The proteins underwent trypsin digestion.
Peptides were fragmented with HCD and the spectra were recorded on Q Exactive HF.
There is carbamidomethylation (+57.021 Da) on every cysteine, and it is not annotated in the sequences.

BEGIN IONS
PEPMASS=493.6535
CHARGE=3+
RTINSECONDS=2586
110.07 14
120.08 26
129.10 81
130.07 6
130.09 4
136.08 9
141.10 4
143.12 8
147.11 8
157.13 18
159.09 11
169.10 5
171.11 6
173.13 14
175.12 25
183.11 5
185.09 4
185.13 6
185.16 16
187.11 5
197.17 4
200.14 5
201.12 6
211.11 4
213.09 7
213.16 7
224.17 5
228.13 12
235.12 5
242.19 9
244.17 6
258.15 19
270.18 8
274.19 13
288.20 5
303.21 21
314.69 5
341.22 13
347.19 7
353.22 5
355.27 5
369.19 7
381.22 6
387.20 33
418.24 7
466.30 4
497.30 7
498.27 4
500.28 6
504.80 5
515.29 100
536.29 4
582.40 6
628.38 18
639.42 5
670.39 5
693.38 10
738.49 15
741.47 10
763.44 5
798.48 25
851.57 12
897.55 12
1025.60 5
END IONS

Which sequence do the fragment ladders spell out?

Neutral precursor mass: 1477.939 Da, from m/z 493.6535 at charge 3+.

y series, reading in from the C-terminus, initial value water plus a proton (19.018):
y1 147.11: +128.09 = K
y2 303.21: +156.10 = R
y3 418.24: +115.03 = D
y4 515.29: +97.05 = P
y5 628.38: +113.09 = L/I
y6 741.47: +113.09 = L/I
y7 798.48: +57.01 = G
y8 897.55: +99.07 = V
MH+ exceeds the last y ion by 581.40, corresponding to a gap, not read here

b series, N-terminal residue first, counted from a proton (1.007):
b2 242.19: +241.18 = maybe K + L/I; order not shown
b3 355.27: +113.08 = L/I
b5 582.40: +227.13 = maybe A + R, or L/I + N, or Q + V; order not shown
b? 738.49: +156.09 = maybe R, or G + V; order not shown
b? 851.57: +113.08 = L/I

Sequence with mass gaps: [241.18 Da]L[227.13 Da]VGLLPDRK. L is written for L/I.

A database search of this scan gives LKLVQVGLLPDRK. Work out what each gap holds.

- LK: calculated 241.179, observed 241.18
- VQ: calculated 227.127, observed 227.13
Total: 1477.934 Da calculated, 1477.939 Da from the precursor.

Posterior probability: 99%
Annotation:
mz,ion
147.11,y1 +K
303.21,y2 +R
418.24,y3 +D
515.29,y4 +P
258.15,y4^2
628.38,y5 +L
314.69,y5^2
741.47,y6 +L
798.48,y7 +G
897.55,y8 +V
242.19,b2 +LK
355.27,b3 +L
582.40,b5 +VQ
738.49,b7 +VG
851.57,b8 +L
129.10,y1-H2O
130.09,y1-NH3
504.80,y9-NH3^2
270.18,int. VGL
341.22,int. LVQ
369.19,int. PDR